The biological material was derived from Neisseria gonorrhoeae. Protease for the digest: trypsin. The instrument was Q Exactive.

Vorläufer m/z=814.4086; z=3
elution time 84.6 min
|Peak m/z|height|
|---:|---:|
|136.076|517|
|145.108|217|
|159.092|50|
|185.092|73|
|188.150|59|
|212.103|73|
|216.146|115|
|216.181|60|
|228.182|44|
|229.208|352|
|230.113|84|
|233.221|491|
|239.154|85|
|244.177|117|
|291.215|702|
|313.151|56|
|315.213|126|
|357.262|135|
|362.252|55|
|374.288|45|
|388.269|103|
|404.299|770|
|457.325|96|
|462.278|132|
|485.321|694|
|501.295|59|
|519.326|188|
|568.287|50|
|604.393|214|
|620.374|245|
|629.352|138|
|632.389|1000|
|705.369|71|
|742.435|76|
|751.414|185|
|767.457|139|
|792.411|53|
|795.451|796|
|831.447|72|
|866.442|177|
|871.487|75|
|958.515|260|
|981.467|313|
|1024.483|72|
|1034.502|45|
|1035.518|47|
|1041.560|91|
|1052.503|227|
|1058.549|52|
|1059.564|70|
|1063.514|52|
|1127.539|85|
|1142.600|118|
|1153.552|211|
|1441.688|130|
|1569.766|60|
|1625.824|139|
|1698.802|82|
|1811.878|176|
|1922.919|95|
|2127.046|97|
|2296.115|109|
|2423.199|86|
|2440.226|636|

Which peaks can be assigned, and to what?
y(1) 291.215, y(2) 404.299, y(3) 519.326, y(4) 620.374, y(5) 751.414, y(6) 866.442, y(7) 981.467, y(8) 1052.503, y(9) 1153.552, b(1) 244.177, b(2) 357.262, b(3) 485.321, b(4) 632.389, b(5) 795.451, b(6) 958.515, b(7) 1059.564, y(8)-H2O 1034.502, b(7)-H2O 1041.560, b(8)-H2O 1142.600, a(1) 216.181, a(3) 457.325, a(4) 604.393, a(5) 767.457, int(TQ-H2O) 212.103, int(TQ) 230.113, Y immonium 136.076, whole tag 145.108

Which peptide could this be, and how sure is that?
{"(+144.10)-VLQFYYTTQTADDMTDIK(+144.10)": "99%"}

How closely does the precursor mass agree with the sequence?
Theory gives m/z 814.4098; the error is then -1.5 ppm.

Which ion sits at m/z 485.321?
The annotation at m/z 485.321 is b(3), which stands for the first 3 residues (VLQ), charge 1+.

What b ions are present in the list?
b1, b2, b3, b4, b5, b6 and b7.

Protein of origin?
PilM (E8M63_04930, A0AAX2TQT1), residues 290 to 307; the same sequence is also encoded elsewhere (other genes: 1).